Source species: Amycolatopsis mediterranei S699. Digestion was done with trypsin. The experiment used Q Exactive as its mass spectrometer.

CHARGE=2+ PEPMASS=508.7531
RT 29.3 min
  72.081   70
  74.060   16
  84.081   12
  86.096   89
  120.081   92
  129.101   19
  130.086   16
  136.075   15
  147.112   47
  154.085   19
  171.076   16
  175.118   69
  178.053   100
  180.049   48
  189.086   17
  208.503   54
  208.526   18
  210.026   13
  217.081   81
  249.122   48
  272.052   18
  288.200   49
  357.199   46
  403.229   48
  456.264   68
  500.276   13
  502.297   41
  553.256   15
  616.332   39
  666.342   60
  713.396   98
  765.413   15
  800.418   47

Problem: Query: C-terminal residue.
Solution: R (arginine).

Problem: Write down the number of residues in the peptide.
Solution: Its length is 9 residues.

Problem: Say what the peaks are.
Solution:
y1: 175.12
y3: 403.23
y4: 502.30
y6: 713.40
y6 2+: 357.20
y7: 800.42
b2: 217.08
a1: 74.06
a2: 189.09
V immonium: 72.08
L/I immonium: 86.10

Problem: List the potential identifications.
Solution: TDSPNVLDR
Estimated confidence: firm
Next best: -

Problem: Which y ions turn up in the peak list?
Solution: y1, y3, y4, y6 and y7.

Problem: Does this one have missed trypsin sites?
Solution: None were missed.

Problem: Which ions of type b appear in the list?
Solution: b2.

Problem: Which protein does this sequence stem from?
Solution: Isoleucine--tRNA ligase (ileS, A0A9R0NVN2), residues 702 to 710.